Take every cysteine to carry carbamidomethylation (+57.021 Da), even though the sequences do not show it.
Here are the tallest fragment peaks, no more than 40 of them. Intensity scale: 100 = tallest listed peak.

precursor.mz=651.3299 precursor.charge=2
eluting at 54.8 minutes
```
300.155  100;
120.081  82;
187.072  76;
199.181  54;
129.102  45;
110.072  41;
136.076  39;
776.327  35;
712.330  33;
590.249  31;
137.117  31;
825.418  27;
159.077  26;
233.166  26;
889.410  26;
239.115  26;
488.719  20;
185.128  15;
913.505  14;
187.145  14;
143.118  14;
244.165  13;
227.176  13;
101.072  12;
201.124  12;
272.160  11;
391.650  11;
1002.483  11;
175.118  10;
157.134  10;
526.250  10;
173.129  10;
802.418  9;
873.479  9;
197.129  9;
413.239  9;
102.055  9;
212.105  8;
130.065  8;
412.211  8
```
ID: DALLLWCQM[Oxidation]K[Label:13C(6)15N(2)]
Est. probability: 0.99
Mods: oxidation on M9 and a heavy SILAC label on K10; Molecular formula: C51[13C]6H92N12[15N]2O16S2; Monoisotopic mass: 1300.6399 Da; Mass error: +4.1 ppm; Bonds covered: 5 of 9; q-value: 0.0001; Neutral mass: 1300.645 Da; Residues whose order the peaks leave open: D1-A2, C7-K10
Fragment ions:
* 590.249 = y4
* 776.327 = y5 +W
* 889.410 = y6 +L
* 1002.483 = y7 +L
* 187.072 = b2 +DA
* 300.155 = b3 +L
* 413.239 = b4 +L
* 137.117 = y1-H2O
* 412.211 = y3-H2O
* 526.250 = y4-CH4SO
* 712.330 = y5-CH4SO
* 825.418 = y6-CH4SO
* 159.077 = a2
* 272.160 = a3
* 101.072 = imm Q

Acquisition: The sample: organism: Homo sapiens; hepatitis C virus; strain: Huh7.5; material: cell lysate streptavidin pull-down; extract: biotinylated proteins, streptavidin enrichment, in-gel trypsin digest. The digestion used trypsin. Instrument used: Q Exactive. Fragmentation used: HCD.